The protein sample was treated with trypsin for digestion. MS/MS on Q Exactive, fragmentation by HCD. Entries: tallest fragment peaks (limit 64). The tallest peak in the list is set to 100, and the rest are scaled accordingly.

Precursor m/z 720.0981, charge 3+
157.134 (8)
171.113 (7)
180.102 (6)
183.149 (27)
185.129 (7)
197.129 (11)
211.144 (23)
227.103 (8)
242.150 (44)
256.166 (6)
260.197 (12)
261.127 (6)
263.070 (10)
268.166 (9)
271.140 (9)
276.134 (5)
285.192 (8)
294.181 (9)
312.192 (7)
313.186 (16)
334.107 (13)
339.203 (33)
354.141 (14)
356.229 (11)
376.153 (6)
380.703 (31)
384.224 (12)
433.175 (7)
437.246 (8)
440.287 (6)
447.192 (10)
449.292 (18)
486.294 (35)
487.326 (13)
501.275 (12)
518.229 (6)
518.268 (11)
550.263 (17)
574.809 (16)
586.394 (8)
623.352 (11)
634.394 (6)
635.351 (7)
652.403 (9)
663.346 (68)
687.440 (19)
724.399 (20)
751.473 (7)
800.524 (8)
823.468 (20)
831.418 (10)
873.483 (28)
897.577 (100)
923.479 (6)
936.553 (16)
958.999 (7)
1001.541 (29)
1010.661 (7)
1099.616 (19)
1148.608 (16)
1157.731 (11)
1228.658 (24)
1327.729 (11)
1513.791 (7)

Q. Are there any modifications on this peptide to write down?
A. Modifications to report: none.

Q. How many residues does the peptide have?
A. The peptide has 20 residues.

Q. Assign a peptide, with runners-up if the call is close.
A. TDHPVIPIQFLPLTVGLAVK
Match confidence: 99%

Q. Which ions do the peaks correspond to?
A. 487.326 y5; 586.394 y6; 687.440 y7; 800.524 y8; 897.577 y9; 449.292 y9(2+); 1010.661 y10; 1157.731 y11; 354.141 b3; 550.263 b5; 663.346 b6; 380.703 b7(2+); 873.483 b8; 437.246 b8(2+); 1001.541 b9; 501.275 b9(2+); 1148.608 b10; 574.809 b10(2+); 440.287 y9-18(2+); 634.394 y12-18(2+); 635.351 a6; 157.134 LA-28 internal; 171.113 GL internal; 183.149 IP-28 internal; 185.129 LA internal; 197.129 PV internal; 211.144 IP internal; 242.150 IQ internal; 276.134 QF internal; 294.181 PLT-18 internal; 312.192 PLT internal; 339.203 PIQ internal

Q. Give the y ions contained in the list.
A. y5, y6, y7, y8, y9, y10 and y11.